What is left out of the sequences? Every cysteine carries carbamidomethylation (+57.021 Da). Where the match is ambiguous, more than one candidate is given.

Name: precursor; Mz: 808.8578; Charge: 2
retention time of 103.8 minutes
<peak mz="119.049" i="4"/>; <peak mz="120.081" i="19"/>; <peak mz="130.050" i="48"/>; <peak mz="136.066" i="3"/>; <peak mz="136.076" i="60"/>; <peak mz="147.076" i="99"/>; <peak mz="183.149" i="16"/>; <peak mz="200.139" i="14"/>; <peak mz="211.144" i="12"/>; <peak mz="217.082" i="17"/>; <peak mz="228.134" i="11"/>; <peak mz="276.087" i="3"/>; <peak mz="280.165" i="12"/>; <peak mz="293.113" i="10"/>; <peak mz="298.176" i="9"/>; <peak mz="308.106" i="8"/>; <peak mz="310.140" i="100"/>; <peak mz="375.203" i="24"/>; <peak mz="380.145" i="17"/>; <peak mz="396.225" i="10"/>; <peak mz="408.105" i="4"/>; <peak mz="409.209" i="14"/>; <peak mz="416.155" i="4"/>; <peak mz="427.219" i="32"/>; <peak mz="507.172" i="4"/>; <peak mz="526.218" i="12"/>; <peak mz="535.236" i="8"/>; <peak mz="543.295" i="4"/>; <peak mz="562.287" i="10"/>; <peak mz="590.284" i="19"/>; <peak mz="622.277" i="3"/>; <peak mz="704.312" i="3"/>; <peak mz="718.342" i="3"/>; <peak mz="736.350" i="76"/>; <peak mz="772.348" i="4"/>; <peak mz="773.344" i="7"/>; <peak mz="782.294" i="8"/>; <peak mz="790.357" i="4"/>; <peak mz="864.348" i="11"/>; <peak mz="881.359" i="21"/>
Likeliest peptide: NLFCSCVPISEYQ [0.99]
Mods: only the fixed ones; Calculated mass: 1615.7011 Da; Error: -0.0 ppm; Explained intensity: 90%; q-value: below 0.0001; Source protein: Glycine dehydrogenase (decarboxylating) (gcvP, Q8XD33); Position in protein: 945-957; Precursor neutral mass: 1615.701 Da; Order not fixed by the main ion series: N1-L2, S5-C6, P8-I9, S10-E11
Matched peaks: y2 310.14 | y1 147.08 | y6 736.35 | immonium Y 136.08 | y1-NH3 130.05 | int(PISE) 427.22 | b3 375.20 | b7 881.36 | int(PISEY) 590.28 | immonium F 120.08 | int(SE) 217.08 | int(SEY) 380.15 | int(PI-CO) 183.15 | a2 200.14 | y4 526.22 | int(PIS-H2O) 280.17 | int(PI) 211.14 | b7-NH3 864.35 | b2 228.13 | y2-NH3 293.11 | int(PIS) 298.18 | b4 535.24 | b6 782.29 | int(FC) 308.11 | int(CSCV) 507.17 | y6-H2O 718.34

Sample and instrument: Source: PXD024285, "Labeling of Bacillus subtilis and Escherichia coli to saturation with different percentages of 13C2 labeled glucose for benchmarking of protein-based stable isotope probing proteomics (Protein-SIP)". The study covers Escherichia coli and Bacillus subtilis subsp. subtilis 6051-HGW. Sample conditions: strain: K12; material: cells; medium: M9 minimal medium with glucose; treatment: glucose-2-13C labeling; dose: 0% 13C2 glucose (natural abundance). The protease used was trypsin. Instrument: Q Exactive Plus; fragmentation: HCD.